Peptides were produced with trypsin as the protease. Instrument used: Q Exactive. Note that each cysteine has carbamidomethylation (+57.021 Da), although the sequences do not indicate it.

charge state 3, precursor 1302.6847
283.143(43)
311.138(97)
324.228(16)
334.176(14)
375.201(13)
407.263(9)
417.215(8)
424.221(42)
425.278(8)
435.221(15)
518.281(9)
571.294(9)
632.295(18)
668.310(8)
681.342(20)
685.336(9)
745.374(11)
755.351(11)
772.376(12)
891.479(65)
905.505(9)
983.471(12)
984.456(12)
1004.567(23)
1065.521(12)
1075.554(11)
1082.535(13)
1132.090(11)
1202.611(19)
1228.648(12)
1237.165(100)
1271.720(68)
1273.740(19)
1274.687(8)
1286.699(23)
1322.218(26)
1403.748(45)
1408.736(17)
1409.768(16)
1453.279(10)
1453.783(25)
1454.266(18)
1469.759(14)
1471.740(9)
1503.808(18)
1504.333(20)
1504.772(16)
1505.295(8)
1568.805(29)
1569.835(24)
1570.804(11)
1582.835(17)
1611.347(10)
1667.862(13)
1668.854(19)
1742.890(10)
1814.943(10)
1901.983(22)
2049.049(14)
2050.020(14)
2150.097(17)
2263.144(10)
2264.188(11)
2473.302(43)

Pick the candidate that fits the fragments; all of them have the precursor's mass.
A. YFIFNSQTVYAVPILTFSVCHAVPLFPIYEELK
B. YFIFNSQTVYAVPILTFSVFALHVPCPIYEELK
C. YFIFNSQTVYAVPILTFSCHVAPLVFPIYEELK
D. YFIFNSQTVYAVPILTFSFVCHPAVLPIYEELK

Option D, YFIFNSQTVYAVPILTFSFVCHPAVLPIYEELK.

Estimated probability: 99%
Peak annotations: a2 at 283.143; b2 at 311.138; int. PIL at 324.228; int. VYA at 334.176; int. IFN at 375.201; b3 at 424.221; int. PILT at 425.278; int. TVYA at 435.221; y4 at 518.281; b4 at 571.294; int. PIYEE at 632.295; b5-NH3 at 668.310; y5 at 681.342; b5 at 685.336; int. PIYEEL at 745.374; b6-NH3 at 755.351; b6 at 772.376; y7 at 891.479; b8-H2O at 983.471; b8-NH3 at 984.456; y8 at 1004.567; y18++ at 1075.554; b9-H2O at 1082.535; y19++ at 1132.090; y21-NH3++ at 1228.648; y21++ at 1237.165; y11 at 1271.720; y22++ at 1286.699; y23++ at 1322.218; y24++ at 1403.748; y25++ at 1453.279; y25++ 13C at 1453.783; y26++ at 1503.808; y13 at 1568.805; y28++ at 1611.347; y14 at 1667.862; y14 13C at 1668.854; y15 at 1814.943; y16 at 1901.983; y17 at 2049.049; y18 at 2150.097; y19 at 2263.144; y21 at 2473.302